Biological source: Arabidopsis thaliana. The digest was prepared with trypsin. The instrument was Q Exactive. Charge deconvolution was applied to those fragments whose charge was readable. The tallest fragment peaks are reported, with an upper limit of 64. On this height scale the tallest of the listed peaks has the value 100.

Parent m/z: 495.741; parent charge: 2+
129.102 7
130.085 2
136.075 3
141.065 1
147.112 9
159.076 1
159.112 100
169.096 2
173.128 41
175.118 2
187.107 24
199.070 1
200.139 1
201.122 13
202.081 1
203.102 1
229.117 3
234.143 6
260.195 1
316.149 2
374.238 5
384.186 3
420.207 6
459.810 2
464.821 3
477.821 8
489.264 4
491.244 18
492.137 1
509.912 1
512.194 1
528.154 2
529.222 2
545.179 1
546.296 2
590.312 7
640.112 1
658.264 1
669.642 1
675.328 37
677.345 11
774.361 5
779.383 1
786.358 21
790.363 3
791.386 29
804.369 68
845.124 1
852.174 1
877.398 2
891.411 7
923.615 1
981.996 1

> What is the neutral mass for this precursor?
989.467 Da, the result of (m/z minus 1.00728) times 2.

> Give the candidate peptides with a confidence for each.
SVEGEDNLK
Estimated confidence: confident, 99%

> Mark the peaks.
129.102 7 y1-H2O
130.085 2 y1-NH3
136.075 3 ?
141.065 1 ?
147.112 9 y1
159.076 1 ?
159.112 100 a2
169.096 2 b2-H2O
173.128 41 ?
175.118 2 ?
187.107 24 b2
199.070 1 ?
200.139 1 ?
201.122 13 int VE-CO
202.081 1 ?
203.102 1 ?
229.117 3 int VE
234.143 6 ?
260.195 1 y2
316.149 2 b3
374.238 5 y3
384.186 3 ?
420.207 6 ?
459.810 2 ?
464.821 3 ?
477.821 8 ?
489.264 4 y4
491.244 18 ?
492.137 1 ?
509.912 1 ?
512.194 1 ?
528.154 2 ?
529.222 2 ?
545.179 1 ?
546.296 2 ?
590.312 7 ?
640.112 1 ?
658.264 1 ?
669.642 1 ?
675.328 37 y6
677.345 11 ?
774.361 5 ?
779.383 1 ?
786.358 21 y7-H2O
790.363 3 ?
791.386 29 ?
804.369 68 y7
845.124 1 ?
852.174 1 ?
877.398 2 ?
891.411 7 ?
923.615 1 ?
981.996 1 ?

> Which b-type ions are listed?
b2 and b3.